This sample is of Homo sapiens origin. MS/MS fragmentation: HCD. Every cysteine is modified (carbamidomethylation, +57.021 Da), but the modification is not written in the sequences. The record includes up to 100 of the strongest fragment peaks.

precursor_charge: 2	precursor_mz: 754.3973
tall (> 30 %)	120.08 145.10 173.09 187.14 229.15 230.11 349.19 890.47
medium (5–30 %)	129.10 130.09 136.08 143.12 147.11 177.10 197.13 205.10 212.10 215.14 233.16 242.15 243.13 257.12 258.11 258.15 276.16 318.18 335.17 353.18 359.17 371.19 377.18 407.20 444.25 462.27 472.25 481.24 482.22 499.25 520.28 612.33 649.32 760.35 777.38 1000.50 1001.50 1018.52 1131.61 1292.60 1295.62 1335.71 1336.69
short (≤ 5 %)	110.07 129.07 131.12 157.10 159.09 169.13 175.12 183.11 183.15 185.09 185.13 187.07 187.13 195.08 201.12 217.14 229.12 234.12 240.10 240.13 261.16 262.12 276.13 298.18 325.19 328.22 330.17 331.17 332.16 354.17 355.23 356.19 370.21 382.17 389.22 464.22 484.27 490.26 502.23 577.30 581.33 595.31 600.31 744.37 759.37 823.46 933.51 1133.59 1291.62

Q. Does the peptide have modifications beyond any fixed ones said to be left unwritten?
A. No, none.

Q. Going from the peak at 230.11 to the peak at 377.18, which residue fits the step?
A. The residue matching the gap of 147.07 is phenylalanine (F), residue mass 147.07.

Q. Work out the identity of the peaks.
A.
147.11	y_1
276.16	y_2
407.20	y_3
520.28	y_4
649.32	y_5
777.38	y_6
890.47	y_7
1018.52	y_8
1131.61	y_9
173.09	b_2
230.11	b_3
377.18	b_4
490.26	b_5
129.10	y_1-H2O
130.09	y_1-NH3
258.15	y_2-H2O
759.37	y_6-H2O
760.35	y_6-NH3
1000.50	y_8-H2O
1001.50	y_8-NH3
212.10	b_3-H2O
359.17	b_4-H2O
472.25	b_5-H2O
600.31	b_6-H2O
145.10	a_2
349.19	a_4
462.27	a_5
129.07	internal AG
177.10	internal GF-CO
205.10	internal GF
215.14	internal EI-CO
233.16	internal FL-CO
240.10	internal QE-H2O
242.15	internal LQ
243.13	internal EI
258.11	internal QE
261.16	internal FL
318.18	internal GFL
353.18	internal IQE-H2O
355.23	internal LQI
370.21	internal QIQ
371.19	internal IQE
389.22	internal FLQ
484.27	internal IQEI
499.25	internal QIQE
120.08	imm(F)

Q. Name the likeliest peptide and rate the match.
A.
#1 TAGFLQIQEIMEK (firm, 99%)

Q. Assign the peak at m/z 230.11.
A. m/z: 230.11 | Ion: b_3 | Description: the first 3 residues (TAG), charge 1+

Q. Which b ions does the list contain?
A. b2, b3, b4 and b5.

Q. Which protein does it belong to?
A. Nucleus accumbens-associated protein 1 (NACC1, Q96RE7), residues 103 to 115.

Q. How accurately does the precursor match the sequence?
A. The calculated m/z equals 754.3949; accordingly, the error equals +3.2 ppm.